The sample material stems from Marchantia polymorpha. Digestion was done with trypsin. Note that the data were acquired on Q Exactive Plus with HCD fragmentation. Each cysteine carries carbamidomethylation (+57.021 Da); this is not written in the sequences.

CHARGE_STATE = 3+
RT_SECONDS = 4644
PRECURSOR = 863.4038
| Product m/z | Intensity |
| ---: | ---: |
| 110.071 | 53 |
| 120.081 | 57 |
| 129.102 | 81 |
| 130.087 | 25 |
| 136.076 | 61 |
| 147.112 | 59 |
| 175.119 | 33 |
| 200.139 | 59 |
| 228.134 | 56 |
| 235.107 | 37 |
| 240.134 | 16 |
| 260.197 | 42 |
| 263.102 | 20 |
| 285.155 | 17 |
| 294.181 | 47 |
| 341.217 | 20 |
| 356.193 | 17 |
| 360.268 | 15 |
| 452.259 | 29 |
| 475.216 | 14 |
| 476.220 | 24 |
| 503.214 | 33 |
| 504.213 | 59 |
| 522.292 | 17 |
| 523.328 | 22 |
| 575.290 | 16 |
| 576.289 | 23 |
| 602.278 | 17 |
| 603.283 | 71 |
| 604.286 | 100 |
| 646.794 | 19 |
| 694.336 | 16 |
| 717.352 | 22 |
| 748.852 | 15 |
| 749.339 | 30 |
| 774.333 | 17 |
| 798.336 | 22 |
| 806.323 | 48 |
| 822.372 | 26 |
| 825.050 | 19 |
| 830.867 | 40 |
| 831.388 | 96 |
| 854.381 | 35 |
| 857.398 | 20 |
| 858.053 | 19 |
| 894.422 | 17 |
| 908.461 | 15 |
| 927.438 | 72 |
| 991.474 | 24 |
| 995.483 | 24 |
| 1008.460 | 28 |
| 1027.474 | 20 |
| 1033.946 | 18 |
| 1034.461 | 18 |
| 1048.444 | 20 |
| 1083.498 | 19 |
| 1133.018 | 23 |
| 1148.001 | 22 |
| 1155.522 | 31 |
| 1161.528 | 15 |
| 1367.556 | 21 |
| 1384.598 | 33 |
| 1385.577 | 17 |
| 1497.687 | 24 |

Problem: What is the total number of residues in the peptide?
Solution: 22 residues.

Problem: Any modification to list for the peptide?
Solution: Modifications to report: none.

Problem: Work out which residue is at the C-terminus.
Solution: Lysine [K].

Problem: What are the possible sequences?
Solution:
  DFTNEKPISYTHFNAEGDVEFK - 0.99

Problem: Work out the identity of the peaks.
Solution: {"110.07": "Imm-H", "120.08": "Imm-F", "129.10": "y1-H2O", "130.09": "y1-NH3", "136.08": "Imm-Y", "147.11": "y1", "235.11": "a2", "263.10": "b2", "294.18": "y2", "522.29": "y4", "646.79": "y11 2+", "694.34": "y6", "717.35": "b12 2+", "822.37": "y14 2+", "857.40": "p-H2O 3+", "894.42": "y8", "927.44": "y16 2+", "991.47": "y17 2+", "1008.46": "y9", "1033.95": "b18 2+", "1083.50": "b19 2+", "1148.00": "b20 2+", "1155.52": "y10"}

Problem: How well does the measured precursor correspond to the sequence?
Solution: The m/z should be 863.4028 in theory, so the error is +1.1 ppm.

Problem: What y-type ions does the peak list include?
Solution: y1, y2, y4, y6, y8, y9, y10, y11, y14, y16 and y17.

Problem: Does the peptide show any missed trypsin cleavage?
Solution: The peptide contains none.

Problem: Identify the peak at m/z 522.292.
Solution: The peak at m/z 522.292 comes from y4, that is, the last 4 residues (VEFK), charge 1+.